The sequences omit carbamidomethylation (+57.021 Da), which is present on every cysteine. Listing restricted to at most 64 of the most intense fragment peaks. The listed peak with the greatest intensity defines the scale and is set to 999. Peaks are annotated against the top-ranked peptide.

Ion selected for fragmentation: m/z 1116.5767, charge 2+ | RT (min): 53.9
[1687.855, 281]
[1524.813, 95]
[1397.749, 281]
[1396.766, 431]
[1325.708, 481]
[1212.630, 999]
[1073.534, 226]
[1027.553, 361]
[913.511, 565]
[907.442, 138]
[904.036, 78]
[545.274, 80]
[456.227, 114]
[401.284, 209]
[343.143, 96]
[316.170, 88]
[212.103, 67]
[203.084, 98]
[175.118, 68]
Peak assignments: [(175.12, "y1"), (203.08, "b2"), (212.10, "internal NP"), (316.17, "b3"), (401.28, "y3"), (456.23, "b5-H2O"), (545.27, "b6"), (907.44, "b9"), (913.51, "y8"), (1027.55, "y9"), (1212.63, "y11"), (1325.71, "y12"), (1396.77, "y13"), (1524.81, "y14"), (1687.86, "y15")]
Likeliest peptide: MALASAYQAIGQNPQATDLIR - confident
Calculated mass: 2231.1369 Da; Cleavages seen: 11 of 20; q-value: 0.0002; Protein match: Soluble lytic murein transglycosylase SdpA (sdpA, A0A0H3C7P1); Position in protein: 157-177; Species: Caulobacter vibrioides; Measured neutral mass: 2231.139 Da; Cleavage: one end was not made by the enzyme; Order not shown by the fragments: M1-A2, A4-A6, G11-Q12, P14-D18

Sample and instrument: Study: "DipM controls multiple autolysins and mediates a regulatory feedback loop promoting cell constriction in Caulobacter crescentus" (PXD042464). Sample source (organism): Caulobacter vibrioides. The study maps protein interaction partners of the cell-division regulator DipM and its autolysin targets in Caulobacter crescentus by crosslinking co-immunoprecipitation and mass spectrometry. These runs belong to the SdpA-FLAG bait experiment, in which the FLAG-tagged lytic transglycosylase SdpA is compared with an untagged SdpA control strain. Sample conditions: strain: NA1000 derivative; material: cells; extract: anti-FLAG co-immunoprecipitation after formaldehyde crosslinking. Proteins were cut into peptides with trypsin. Which instrument and fragmentation? Q Exactive Plus and HCD.